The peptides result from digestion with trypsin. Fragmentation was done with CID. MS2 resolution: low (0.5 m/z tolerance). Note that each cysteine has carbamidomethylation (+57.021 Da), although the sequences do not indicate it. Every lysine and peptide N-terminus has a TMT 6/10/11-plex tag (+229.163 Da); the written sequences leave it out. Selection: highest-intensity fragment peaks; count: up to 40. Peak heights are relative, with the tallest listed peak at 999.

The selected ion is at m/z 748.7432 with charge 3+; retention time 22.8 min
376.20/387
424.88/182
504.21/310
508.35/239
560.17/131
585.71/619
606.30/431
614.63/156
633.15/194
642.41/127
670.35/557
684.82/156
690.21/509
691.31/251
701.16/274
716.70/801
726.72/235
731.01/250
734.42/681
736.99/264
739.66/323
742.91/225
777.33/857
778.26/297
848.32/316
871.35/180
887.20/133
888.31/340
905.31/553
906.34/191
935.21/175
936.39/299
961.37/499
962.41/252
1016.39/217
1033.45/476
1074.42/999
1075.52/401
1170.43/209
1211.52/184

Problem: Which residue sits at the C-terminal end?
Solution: It is lysine (K).

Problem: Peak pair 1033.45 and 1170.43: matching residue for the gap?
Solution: The gap comes to 136.98. The residue that fits is histidine (H), residue mass 137.06.

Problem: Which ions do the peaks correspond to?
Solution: y1 376.20 | y2 504.21 | y3 633.15 | y4 690.21 | y5 777.33 | y6 905.31 | y7 1033.45 | y8 1170.43 | y8^2 585.71 | y9^2 642.41 | b4 701.16 | b5 848.32 | b6 961.37 | b7 1074.42 | b8 1211.52 | b8^2 606.30 | b9^2 670.35 | b10^2 734.42 | b13^2 871.35 | b14^2 935.21 | y6-NH3 888.31 | y7-NH3 1016.39 | y7-H2O^2 508.35 | parent-H2O^3 742.91 | y4 M+1 691.31 | y5 M+1 778.26 | y6 M+1 906.34 | b6 M+1 962.41 | b7 M+1 1075.52

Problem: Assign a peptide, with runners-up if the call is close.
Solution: SQQQFLIHQQSGEQK - 99%

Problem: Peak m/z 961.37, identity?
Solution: At m/z 961.37: b6, corresponding to the first 6 residues (SQQQFL), charge 1+.